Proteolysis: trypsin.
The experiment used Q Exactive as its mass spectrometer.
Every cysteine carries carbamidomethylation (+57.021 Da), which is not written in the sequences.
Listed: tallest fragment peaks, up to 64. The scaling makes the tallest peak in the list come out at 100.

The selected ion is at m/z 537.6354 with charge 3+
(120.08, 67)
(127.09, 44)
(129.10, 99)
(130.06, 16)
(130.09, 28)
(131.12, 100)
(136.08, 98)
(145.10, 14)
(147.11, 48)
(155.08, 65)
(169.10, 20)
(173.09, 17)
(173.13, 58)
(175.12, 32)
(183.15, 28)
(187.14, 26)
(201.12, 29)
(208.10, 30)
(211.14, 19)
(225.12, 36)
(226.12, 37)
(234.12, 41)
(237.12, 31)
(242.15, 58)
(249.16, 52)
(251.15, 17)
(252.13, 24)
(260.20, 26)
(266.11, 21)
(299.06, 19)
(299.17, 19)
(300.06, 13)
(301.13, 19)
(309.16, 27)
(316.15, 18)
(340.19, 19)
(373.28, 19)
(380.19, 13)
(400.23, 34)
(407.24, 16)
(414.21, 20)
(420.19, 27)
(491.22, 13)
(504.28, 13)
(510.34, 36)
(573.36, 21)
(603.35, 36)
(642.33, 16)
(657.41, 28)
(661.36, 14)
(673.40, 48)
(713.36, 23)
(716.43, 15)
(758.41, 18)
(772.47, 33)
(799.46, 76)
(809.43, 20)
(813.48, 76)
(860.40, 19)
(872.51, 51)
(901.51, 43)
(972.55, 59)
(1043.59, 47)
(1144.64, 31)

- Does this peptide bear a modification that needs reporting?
  None.

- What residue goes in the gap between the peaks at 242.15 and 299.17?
  With a residue mass of 57.02, glycine (G) matches the gap of 57.02.

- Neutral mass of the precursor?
  Neutral mass = 3 × (m/z − 1.00728) = 1609.884 Da.

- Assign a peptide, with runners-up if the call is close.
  {"LQGPATAAEVYHILK": "confident"}

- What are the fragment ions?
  [(147.11, "y1"), (260.20, "y2"), (373.28, "y3"), (187.14, "y3^2"), (510.34, "y4"), (673.40, "y5"), (772.47, "y6"), (901.51, "y7"), (972.55, "y8"), (1043.59, "y9"), (1144.64, "y10"), (242.15, "b2"), (299.17, "b3"), (129.10, "y1-18"), (130.09, "y1-17"), (225.12, "b2-17"), (226.12, "int GPA"), (414.21, "int YHI"), (136.08, "Imm-Y")]